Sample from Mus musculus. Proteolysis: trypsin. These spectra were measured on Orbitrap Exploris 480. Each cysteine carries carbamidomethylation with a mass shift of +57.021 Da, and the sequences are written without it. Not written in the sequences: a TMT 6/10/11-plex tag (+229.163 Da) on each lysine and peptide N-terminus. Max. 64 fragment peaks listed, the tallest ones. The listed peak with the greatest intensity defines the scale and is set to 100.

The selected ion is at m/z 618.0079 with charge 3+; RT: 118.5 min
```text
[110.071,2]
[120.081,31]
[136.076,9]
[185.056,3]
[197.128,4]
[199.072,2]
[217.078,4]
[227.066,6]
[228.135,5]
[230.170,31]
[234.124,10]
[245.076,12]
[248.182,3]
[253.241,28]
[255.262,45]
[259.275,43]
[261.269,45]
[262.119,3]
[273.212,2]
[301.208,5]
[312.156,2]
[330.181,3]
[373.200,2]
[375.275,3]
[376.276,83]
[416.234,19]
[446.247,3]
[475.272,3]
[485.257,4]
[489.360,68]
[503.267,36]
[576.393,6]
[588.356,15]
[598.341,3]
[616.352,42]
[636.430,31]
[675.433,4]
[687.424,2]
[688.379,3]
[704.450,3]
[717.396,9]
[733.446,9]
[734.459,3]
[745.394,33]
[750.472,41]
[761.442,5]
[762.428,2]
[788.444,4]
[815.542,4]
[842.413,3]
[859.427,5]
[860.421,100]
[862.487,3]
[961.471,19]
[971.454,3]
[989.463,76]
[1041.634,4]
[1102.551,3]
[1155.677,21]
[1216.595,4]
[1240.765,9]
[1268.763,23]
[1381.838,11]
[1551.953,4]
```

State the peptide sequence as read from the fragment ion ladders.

The neutral mass calculated from the precursor m/z 618.0079 and charge 3+ is 1851.002 Da.

y ladder from the C-terminus, baseline water + proton = 19.018:
y1 376.276: +357.258 = K(+229.16)
y2 489.360: +113.084 = L/I
y3 636.430: +147.070 = F
y4 750.472: +114.042 = N
Step from the final y ion to the whole peptide (MH+): 1101.54 = a gap of unknown composition

b-ion ladder, read starting at the N-terminus, from a single proton (1.007):
b1 301.208: +300.201 = A with the terminal +229.16
b2 416.234: +115.026 = D
b3 503.267: +87.033 = S
b4 616.352: +113.085 = L/I
b5 745.394: +129.042 = maybe E
b6 860.421: +115.027 = D
b7 989.463: +129.042 = E
b8 1102.551: +113.088 = L/I
b9 1216.595: +114.044 = N
Step from the final b ion to the whole peptide (MH+ - H2O): 617.40 = a gap of unknown composition

The steps fix ADSL[129.042]DELNFLK, where a mass stands for residues that they leave open. L is written for L/I.

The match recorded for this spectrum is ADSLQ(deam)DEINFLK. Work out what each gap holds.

129.042 = Q(deam) (calculated 129.043)
Peptide mass: 1851.003 Da (calculated).

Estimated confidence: confident, 99%
Explained peaks:
mz,ion
860.421,b6
376.276,y1
989.463,b7
489.360,y2
616.352,b4
750.472,y4
503.267,b3
745.394,b5
230.170,tag ion
636.430,y3
120.081,imm F
416.234,b2
961.471,a7
588.356,a4
245.076,Q(deam)D internal
234.124,NF-CO internal
733.446,y4-NH3
717.396,a5
228.135,IN internal
301.208,b1
1216.595,b9
485.257,b3-H2O
971.454,b7-H2O
1102.551,b8
262.119,NF internal
475.272,a3
842.413,b6-H2O
598.341,b4-H2O
273.212,a1